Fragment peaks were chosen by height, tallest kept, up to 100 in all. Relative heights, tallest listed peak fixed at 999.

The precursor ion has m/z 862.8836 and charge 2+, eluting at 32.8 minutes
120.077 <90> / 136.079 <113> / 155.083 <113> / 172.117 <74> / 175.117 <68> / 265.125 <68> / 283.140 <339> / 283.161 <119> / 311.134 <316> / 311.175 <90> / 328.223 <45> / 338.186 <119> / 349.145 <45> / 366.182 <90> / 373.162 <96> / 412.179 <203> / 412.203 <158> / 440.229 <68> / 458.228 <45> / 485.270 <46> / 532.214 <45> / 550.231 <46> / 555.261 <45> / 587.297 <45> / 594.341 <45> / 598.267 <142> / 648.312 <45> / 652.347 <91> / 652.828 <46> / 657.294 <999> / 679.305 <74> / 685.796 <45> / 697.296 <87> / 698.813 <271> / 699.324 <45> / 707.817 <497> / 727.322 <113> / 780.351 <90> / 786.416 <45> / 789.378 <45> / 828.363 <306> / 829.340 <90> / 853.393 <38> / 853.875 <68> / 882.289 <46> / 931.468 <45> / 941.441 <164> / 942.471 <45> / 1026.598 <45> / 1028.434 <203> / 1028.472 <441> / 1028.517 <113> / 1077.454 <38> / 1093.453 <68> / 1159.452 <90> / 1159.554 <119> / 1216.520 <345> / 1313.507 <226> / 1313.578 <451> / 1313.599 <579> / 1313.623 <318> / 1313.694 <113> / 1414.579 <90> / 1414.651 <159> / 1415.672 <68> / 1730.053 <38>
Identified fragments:
175.12: y1
283.14: a2
311.13: b2
338.19: y2
412.18: b3
598.27: y4
657.29: y11++
697.30: b6
698.81: y12-H2O++
707.82: y12++
727.32: y5
780.35: y13-H2O++
828.36: y6
853.88: p-H2O++
941.44: y7
1028.47: y8
1216.52: y10
1313.58: y11
1414.65: y12
Candidates:
- FYTPGMSITEMEYR (near certain)
Modifications: none | Molecular formula: C77H113N17O24S2 | Theoretical neutral mass: 1723.7586 Da | Mass error: -3.4 ppm | Share of listed intensity explained: 55% | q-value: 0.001 | Precursor neutral mass: 1723.753 Da

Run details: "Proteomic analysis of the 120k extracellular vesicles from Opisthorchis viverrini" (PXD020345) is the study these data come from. Source species: Opisthorchis viverrini. Sample conditions: material: 120k extracellular vesicles from adult worm excretory/secretory products; medium: RPMI 1640 with 1% glucose; extract: surface peptides (trypsin shaving). Proteins were proteolysed with trypsin. Instrument | TripleTOF 6600.